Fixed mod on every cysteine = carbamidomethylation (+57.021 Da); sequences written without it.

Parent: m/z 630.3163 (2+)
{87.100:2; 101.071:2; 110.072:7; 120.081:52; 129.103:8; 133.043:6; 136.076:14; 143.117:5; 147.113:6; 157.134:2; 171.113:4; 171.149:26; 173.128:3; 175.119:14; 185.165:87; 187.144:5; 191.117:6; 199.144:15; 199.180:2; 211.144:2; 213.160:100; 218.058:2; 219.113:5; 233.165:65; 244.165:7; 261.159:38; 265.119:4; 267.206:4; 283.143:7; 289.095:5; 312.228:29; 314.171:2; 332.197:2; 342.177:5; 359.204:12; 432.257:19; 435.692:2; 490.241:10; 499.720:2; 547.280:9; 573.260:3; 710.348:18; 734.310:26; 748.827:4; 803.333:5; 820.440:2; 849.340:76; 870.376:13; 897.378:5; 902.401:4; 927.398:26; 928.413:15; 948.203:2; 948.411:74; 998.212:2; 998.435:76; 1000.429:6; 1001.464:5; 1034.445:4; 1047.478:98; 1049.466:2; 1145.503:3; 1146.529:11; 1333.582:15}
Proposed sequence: IVVVDS(fo)EMPSR
Certainty: high, 90%
Modifications: formylation on S6
Chemical formula: C53H90N14O19S
Calculated monoisotopic mass: 1258.6227 Da
Precursor mass error: -3.7 ppm
Matched intensity: 53%
Order taken from the database: I1-V2, S6-E7, P9-S10
Peak labels: y(1) (175.119), y(3) (359.204), y(4) (490.241), y(6) (734.310), y(7) (849.340), y(8) (948.411), y(9) (1047.478), b(2) (213.160), b(3) (312.228), y(3)-17 (342.177), a(2) (185.165), VV-28 internal (171.149), VV internal (199.144), VVD internal (314.171)

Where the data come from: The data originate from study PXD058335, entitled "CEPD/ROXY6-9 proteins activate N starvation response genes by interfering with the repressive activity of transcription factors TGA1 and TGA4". Material from Arabidopsis thaliana was analysed. The sample: strain: Col-0; material: root; treatment: biotin 150 µM, 1 h; extract: streptavidin pull-down of biotinylated proteins. Protease for the digest: trypsin. Note that the instrument was Q Exactive HF. Fragment m/z values are singly charged equivalents where a charge could be assigned, and as recorded otherwise.